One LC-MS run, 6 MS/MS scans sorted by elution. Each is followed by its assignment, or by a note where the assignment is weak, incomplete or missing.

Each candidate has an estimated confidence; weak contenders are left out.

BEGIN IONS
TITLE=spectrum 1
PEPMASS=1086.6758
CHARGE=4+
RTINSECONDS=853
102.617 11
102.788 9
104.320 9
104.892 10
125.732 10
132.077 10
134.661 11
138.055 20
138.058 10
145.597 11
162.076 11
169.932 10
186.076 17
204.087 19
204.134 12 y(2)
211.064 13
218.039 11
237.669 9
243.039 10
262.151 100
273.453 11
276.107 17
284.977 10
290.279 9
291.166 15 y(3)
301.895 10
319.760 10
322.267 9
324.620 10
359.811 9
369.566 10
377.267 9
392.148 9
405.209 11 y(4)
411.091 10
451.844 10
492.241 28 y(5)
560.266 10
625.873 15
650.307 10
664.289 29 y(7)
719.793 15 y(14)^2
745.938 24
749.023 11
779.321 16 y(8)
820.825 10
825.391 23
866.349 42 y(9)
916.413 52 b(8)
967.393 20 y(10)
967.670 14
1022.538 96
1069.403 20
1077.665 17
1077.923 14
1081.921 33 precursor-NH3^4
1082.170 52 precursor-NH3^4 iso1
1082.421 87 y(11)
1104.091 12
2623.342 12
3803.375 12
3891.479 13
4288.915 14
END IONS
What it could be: {"KQDNTNTNPSDNNNQDQSNDNDNDNSNNQDTSDGDSNSGK selected as M+2": "80%"}

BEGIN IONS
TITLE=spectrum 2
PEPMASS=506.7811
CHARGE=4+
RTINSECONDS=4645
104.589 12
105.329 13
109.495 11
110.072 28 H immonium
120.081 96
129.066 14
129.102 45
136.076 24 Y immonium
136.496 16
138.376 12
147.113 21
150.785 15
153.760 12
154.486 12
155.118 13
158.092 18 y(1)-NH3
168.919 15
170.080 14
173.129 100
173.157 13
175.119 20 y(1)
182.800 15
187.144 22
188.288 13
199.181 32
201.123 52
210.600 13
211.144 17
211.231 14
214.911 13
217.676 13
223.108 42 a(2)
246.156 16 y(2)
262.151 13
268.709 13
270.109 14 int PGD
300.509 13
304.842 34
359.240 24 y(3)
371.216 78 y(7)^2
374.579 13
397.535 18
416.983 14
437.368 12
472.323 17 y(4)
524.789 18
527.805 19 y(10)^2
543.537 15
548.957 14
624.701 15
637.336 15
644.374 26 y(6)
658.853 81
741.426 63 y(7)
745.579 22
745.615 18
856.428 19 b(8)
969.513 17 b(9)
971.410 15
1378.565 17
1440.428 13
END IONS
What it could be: {"SYGIHVAQLAELPGDLIAR selected as M+1": "90%"}
Molecular formula: C91H147N25O27
Protein match: DNA mismatch repair protein MutS (mutS, P49849)

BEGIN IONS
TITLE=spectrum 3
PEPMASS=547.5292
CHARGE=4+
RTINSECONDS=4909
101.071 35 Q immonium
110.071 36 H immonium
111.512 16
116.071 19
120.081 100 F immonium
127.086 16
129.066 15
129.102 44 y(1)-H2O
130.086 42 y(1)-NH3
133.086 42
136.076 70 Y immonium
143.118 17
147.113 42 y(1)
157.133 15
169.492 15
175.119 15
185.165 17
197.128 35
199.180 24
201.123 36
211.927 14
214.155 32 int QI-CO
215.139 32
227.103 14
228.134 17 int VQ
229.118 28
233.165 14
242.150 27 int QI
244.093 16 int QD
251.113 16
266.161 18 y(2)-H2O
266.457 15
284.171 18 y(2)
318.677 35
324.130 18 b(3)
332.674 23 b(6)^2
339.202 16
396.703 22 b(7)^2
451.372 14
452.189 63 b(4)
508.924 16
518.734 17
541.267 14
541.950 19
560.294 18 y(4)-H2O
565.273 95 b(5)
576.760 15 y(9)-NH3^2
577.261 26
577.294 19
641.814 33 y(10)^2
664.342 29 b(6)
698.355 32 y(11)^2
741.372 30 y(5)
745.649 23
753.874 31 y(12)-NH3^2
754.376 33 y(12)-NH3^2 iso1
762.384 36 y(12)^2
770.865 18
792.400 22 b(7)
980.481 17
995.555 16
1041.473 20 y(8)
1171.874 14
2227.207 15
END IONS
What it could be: {"N[Deamidated]HAQIVQLLQDGQYFFHK": "98%"}
Molecular formula: C101H147N27O28
Protein match: TPR repeat-containing protein YvcD (yvcD, O06968)

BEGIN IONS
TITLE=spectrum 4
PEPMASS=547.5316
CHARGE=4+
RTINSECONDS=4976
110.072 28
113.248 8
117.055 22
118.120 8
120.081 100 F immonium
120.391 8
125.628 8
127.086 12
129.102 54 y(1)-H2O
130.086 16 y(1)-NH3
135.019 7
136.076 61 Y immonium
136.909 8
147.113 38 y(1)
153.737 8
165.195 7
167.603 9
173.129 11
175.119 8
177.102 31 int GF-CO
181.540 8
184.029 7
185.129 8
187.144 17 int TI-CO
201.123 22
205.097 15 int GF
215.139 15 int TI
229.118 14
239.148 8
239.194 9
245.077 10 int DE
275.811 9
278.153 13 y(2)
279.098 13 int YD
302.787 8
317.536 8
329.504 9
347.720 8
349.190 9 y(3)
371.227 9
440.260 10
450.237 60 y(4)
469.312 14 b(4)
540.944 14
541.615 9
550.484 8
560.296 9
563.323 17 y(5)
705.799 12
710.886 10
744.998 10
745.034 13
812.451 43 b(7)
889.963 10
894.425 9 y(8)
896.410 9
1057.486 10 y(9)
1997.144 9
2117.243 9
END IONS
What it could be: {"KLNLVDELGFYDDTITAMK selected as M+1": "99%"}
Molecular formula: C98H156N22O32S
Protein match: Putative signal peptide peptidase SppA (sppA, O34525)

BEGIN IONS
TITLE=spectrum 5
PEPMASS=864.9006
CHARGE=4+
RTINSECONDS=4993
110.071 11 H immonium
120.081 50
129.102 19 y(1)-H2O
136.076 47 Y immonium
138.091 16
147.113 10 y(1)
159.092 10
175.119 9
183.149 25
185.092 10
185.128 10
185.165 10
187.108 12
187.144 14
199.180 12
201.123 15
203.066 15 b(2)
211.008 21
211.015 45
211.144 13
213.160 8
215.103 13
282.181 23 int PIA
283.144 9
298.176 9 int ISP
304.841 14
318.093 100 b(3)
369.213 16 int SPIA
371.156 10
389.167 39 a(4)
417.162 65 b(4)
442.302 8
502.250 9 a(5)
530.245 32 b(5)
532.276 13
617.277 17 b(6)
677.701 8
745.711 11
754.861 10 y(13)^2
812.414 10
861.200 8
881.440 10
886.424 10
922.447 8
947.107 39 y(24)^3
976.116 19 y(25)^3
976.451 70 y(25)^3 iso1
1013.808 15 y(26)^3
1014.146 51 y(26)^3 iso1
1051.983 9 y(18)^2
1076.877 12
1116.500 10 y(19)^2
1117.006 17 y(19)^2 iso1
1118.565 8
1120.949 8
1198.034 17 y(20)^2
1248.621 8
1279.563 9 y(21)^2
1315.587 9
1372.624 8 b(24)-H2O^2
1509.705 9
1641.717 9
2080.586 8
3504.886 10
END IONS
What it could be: {"SDDVISPIAYYESC[+71.0371]AYVLDAIHHQDTPSM[+15.9949]K selected as M+1": "90%"}
Protein match: Uncharacterized protein YkrK (ykrK, O31656)

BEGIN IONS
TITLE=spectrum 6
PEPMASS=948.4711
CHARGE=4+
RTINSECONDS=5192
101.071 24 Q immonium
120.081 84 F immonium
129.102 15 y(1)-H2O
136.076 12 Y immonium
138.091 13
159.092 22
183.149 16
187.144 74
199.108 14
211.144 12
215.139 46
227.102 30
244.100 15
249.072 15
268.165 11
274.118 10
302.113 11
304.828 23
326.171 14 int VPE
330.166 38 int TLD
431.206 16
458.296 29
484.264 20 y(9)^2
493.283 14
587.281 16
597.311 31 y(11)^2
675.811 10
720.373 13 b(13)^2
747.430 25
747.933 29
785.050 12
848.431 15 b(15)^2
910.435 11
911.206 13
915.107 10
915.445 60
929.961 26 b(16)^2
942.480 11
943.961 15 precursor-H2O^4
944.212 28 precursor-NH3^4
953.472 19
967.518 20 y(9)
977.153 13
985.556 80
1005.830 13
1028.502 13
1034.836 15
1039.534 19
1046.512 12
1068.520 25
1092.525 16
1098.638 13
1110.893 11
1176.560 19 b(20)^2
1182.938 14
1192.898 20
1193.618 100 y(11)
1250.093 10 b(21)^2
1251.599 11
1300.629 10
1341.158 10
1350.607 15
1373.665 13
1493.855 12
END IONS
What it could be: {"VAQNDIEIDKEALQQYMSFQFVPEPSTLDAHVK": "60%"}

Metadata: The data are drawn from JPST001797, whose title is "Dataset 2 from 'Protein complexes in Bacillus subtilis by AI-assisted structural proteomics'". The specimen is from Bacillus subtilis subsp. subtilis str. 168. Whole-cell crosslinking mass spectrometry maps protein-protein interactions in Bacillus subtilis. Cells were crosslinked in suspension with the cleavable crosslinker DSSO, lysed, and this dataset covers the cell debris (insoluble) proteome, digested, enriched and fractionated by strong cation exchange and peptide size exclusion chromatography. Interactions were used to validate AlphaFold-Multimer structural models. In-cell DSSO crosslinking, lysis, insoluble debris fraction, tryptic digestion, SCX enrichment/fractionation then peptide SEC; LC-MS/MS on Q Exactive HF with Ultimate 3000 UHPLC. Protein digestion was performed with trypsin. The peptides were measured on Q Exactive HF.